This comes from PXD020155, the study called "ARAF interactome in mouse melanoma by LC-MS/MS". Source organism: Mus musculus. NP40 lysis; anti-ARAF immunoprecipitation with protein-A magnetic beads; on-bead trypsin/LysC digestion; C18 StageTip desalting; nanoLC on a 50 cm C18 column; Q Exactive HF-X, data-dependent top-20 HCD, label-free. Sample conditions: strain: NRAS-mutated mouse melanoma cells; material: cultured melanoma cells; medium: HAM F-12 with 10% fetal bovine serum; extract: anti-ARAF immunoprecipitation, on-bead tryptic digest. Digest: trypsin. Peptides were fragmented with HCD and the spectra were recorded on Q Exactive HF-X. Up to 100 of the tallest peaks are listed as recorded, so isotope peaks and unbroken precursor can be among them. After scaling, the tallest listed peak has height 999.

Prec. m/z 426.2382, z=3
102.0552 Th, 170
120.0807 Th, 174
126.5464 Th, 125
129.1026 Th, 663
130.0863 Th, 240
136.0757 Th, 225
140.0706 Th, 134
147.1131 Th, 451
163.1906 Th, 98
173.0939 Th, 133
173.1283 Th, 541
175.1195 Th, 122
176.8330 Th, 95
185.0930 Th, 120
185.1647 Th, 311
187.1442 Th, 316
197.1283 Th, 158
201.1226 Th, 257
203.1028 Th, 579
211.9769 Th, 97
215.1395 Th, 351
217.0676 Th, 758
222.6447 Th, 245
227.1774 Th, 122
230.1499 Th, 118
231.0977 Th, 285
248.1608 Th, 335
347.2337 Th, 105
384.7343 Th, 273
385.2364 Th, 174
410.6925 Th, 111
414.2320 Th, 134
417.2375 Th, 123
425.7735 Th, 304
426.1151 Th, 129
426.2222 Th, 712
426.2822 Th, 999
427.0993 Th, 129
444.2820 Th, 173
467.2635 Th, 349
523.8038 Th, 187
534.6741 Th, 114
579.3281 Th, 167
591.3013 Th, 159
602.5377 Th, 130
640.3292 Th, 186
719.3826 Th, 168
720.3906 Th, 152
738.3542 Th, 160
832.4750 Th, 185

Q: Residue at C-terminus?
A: K, that is, lysine.

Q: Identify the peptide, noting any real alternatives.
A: TEITLKDDLTK - confident

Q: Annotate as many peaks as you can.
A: 102.0552 = imm E, 129.1026 = y1-H2O, 130.0863 = y1-NH3, 147.1131 = y1, 203.1028 = a2, 230.1499 = y2-H2O, 231.0977 = b2, 248.1608 = y2, 467.2635 = y8++, 523.8038 = y9++, 579.3281 = y10-H2O++, 591.3013 = y5, 719.3826 = y6, 720.3906 = y6 M+1, 832.4750 = y7

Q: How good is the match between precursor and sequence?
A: Calculated m/z 426.2380 implies an error of +0.4 ppm.